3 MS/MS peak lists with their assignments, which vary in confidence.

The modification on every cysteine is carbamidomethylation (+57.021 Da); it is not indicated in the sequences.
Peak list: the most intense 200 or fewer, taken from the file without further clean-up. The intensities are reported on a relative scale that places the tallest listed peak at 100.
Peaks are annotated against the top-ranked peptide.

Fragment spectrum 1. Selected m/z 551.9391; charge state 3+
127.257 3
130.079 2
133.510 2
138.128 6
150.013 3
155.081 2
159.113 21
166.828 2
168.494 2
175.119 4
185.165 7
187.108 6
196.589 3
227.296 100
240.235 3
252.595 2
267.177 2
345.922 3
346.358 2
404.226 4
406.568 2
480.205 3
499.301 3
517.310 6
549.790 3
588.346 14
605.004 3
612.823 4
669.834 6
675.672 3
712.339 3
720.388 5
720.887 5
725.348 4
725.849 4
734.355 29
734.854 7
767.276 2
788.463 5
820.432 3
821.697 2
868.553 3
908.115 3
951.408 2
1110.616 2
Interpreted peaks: y1 +R at 175.12; y3 +TQ at 404.23; y4 +L at 517.31; y5 +A at 588.35; y7 +SL at 788.46; y12^2 at 669.83; y13^2 +E at 734.36; b2 +SV at 187.11; b7 at 767.28; y4-H2O at 499.30; y13-H2O^2 at 725.35; y13-NH3^2 at 725.85; a2 at 159.11; y13^2 M+1 at 734.85
Best match: SVEDAQDVSLALTQR plus a sodium ion in place of a proton (+21.982 Da), site not determined (probable, 90%)
Species: Homo sapiens

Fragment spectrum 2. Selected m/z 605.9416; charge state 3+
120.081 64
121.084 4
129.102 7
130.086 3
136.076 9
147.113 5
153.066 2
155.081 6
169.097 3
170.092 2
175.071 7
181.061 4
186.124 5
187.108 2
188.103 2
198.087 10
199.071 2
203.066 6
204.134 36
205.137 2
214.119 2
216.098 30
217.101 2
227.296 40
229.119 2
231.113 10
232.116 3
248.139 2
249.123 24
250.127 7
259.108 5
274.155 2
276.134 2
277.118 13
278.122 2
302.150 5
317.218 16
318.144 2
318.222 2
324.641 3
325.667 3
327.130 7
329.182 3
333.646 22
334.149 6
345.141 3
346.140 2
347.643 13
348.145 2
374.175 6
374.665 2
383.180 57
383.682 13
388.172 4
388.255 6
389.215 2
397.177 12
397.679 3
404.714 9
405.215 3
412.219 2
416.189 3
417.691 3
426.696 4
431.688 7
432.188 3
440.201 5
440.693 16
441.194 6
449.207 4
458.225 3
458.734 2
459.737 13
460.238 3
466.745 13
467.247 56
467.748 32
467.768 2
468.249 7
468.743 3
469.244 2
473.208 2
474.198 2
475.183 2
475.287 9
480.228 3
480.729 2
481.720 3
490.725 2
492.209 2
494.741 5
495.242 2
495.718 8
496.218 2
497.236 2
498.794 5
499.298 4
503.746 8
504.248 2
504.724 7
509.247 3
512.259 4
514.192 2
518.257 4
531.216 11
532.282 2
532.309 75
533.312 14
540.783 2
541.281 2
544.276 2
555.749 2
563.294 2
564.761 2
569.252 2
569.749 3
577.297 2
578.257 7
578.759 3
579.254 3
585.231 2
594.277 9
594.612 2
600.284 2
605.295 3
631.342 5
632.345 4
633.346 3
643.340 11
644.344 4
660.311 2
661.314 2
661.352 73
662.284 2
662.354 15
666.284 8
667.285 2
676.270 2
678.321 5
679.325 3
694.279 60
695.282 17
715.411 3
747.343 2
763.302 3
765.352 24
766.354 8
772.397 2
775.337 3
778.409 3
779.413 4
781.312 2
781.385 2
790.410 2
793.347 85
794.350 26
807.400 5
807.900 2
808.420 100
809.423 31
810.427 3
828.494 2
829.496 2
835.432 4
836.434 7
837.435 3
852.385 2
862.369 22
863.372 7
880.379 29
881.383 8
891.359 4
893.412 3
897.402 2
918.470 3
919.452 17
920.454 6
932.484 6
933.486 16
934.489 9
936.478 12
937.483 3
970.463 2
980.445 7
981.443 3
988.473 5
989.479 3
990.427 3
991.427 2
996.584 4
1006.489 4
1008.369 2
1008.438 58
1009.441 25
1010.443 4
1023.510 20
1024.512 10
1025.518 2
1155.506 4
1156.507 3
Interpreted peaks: no ion series assigned
Best match: no peptide assigned

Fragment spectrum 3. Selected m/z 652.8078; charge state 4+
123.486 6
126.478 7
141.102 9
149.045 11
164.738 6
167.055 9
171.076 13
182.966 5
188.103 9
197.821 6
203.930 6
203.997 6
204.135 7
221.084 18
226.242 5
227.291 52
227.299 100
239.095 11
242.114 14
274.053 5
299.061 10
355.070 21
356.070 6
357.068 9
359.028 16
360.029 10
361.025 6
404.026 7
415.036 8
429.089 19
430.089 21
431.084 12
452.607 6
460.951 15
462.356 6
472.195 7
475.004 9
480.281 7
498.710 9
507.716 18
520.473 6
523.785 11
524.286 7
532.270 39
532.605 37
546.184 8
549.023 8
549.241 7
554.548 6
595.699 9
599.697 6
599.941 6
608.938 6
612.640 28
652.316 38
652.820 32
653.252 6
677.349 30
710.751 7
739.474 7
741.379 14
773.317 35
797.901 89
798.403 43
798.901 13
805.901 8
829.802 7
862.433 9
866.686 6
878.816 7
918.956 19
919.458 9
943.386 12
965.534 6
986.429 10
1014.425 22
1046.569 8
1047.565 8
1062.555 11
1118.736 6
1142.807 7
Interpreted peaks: y2 +GK at 204.14; y12 at 1046.57; y12^2 at 523.79; y15^2 +P[Oxidation]GH at 677.35; y17^2 +GA at 741.38; y18^2 +P[Oxidation] at 797.90; y18^3 at 532.27; y21^3 +P[Oxidation]GA at 612.64; b8 at 773.32; b10 +P[Oxidation]G at 943.39; b10^2 at 472.20; b11 +A at 1014.43; b11^2 at 507.72; b11-H2O^2 at 498.71; a11 at 986.43; internal P[Oxidation]GA at 242.11; internal P[Oxidation]GAP[Oxidation]GH at 549.24; y12^2 M+1 at 524.29; y18^3 M+1 at 532.61; y18^2 M+1 at 798.40; y18^2 M+2 at 798.90; y12 M+1 at 1047.57
Best match: GDRGENGSP[Oxidation]GAP[Oxidation]GAP[Oxidation]GHP[Oxidation]GPPGPVGPAGK (outside chance, 15%) or GDRGENGSP[Oxidation]GAP[Oxidation]GAP[Oxidation]GHPGPP[Oxidation]GPVGPAGK (outside chance, 15%)
Localization is not certain.

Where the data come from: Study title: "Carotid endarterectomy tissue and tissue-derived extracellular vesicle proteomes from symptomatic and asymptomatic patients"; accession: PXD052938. Taxon: Homo sapiens. Proteins were cut into peptides with trypsin. Peptides were fragmented with HCD and the spectra were recorded on Orbitrap Exploris 480.